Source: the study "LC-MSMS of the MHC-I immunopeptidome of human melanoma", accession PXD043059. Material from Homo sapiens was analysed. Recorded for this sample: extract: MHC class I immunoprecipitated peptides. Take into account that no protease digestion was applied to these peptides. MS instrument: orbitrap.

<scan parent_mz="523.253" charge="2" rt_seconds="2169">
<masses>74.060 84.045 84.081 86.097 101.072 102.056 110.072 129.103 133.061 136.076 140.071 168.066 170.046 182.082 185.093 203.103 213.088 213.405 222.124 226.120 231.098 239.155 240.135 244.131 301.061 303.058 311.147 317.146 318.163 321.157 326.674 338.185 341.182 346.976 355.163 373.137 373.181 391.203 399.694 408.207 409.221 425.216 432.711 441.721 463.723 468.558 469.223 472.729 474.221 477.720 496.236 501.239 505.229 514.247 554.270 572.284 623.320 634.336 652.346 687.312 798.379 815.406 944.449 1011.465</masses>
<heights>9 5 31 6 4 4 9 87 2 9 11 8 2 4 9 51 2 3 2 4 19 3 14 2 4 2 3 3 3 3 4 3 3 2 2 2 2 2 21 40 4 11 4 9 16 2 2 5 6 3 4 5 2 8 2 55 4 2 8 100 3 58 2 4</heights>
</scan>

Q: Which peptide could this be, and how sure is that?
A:
1. TEKDFSRY - 0.99

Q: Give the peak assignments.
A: 182.082 -> y1+, 338.185 -> y2+, 425.216 -> y3+, 572.284 -> y4+, 687.312 -> y5+, 815.406 -> y6+, 408.207 -> y6++, 944.449 -> y7+, 472.729 -> y7++, 231.098 -> b2+, 474.221 -> b4+, 311.147 -> b5++, 432.711 -> b7++, 321.157 -> y2-NH3+, 554.270 -> y4-H2O+, 798.379 -> y6-NH3+, 399.694 -> y6-NH3++, 463.723 -> y7-H2O++, 213.088 -> b2-H2O+, 341.182 -> b3-H2O+, 74.060 -> a1+, 203.103 -> a2+, 514.247 -> precursor-H2O++, 244.131 -> int(KD), 84.045 -> E-H2O immonium, 84.081 -> K-NH3 immonium, 102.056 -> E immonium, 136.076 -> Y immonium

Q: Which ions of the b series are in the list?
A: b2, b4, b5 and b7.

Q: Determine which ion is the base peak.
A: m/z 687.312 is assigned as y5+, that is, the last 5 residues (DFSRY), charge 1+.

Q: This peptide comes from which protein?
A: RNA helicase aquarius (AQR, O60306), residues 888 to 895.